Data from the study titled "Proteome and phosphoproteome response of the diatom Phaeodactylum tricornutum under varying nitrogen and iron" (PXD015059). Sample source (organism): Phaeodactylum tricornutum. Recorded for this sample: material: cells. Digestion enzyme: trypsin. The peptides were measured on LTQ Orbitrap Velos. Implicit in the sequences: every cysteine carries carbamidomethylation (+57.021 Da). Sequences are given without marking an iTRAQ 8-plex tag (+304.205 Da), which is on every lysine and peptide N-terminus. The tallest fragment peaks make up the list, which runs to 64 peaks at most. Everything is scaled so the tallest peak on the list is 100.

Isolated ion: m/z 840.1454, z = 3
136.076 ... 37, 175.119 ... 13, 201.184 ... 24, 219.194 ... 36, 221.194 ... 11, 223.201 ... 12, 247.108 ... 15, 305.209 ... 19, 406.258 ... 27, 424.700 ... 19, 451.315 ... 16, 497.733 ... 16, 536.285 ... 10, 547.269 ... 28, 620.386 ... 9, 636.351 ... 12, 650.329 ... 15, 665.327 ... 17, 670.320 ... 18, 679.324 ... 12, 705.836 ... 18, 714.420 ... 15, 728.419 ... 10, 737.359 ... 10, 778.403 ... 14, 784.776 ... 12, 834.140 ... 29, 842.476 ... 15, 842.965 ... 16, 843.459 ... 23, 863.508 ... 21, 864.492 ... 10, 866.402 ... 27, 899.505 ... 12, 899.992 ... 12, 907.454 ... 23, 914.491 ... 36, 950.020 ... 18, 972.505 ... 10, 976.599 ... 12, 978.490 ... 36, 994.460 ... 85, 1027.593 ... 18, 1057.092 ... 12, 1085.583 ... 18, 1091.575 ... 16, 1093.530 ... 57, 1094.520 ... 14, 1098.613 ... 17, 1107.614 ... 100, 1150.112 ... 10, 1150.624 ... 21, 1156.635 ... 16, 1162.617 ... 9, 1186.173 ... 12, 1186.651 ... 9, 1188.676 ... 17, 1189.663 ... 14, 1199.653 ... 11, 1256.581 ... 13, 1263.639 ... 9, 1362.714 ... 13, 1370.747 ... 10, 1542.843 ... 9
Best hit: TTLTAAITATLALDGGAQAK + a sodium ion in place of a proton (+21.982 Da) (site open), high
From protein: Elongation factor Tu, chloroplastic (tufA, A0T0K6) | Position in protein: 26-45 | Taxon: Phaeodactylum tricornutum | Neutral mass: 2517.414 Da
Peak identities:
834.140	precursor-H2O+++
406.258	b1
863.508	b6
305.209	tag ion
1085.583	y8
950.020	y17++
451.315	y1
1156.635	y9
976.599	b7
899.505	y16++
1057.092	y19++
972.505	y7
1370.747	y11
620.386	b3
1542.843	y13